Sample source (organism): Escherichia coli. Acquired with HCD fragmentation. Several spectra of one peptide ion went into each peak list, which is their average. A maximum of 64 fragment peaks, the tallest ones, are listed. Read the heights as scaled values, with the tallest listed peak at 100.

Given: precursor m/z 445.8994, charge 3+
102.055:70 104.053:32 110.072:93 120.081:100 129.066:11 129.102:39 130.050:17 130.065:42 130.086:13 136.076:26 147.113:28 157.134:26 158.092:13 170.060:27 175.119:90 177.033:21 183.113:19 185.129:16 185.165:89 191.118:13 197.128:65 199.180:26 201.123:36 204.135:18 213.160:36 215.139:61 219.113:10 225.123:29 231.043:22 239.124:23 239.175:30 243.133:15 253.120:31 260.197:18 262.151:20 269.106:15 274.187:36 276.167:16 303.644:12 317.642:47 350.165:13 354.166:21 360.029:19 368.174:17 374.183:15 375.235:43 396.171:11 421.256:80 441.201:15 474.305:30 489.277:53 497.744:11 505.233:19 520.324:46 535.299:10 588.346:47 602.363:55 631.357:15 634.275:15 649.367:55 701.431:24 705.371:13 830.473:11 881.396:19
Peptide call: HMVHELVSN[Deamidated]LR
Estimated confidence: 95%
Other contenders: none
Chemical formula: C57H94N18O17S
Theoretical neutral mass: 1334.6765 Da
Backbone bonds with an ion: 6 of 10
Order not fixed by the main ion series: H1-M2, V7-L10
Ion assignments: 110.072 imm H; 175.119 y1; 102.055 imm E; 317.642 b5²⁺; 104.053 imm M; 253.120 b4²⁺; 505.233 b4; 368.174 b3; 269.106 b2; 374.183 b6²⁺; 634.275 b5; 158.092 y1-NH3; 350.165 b3-H2O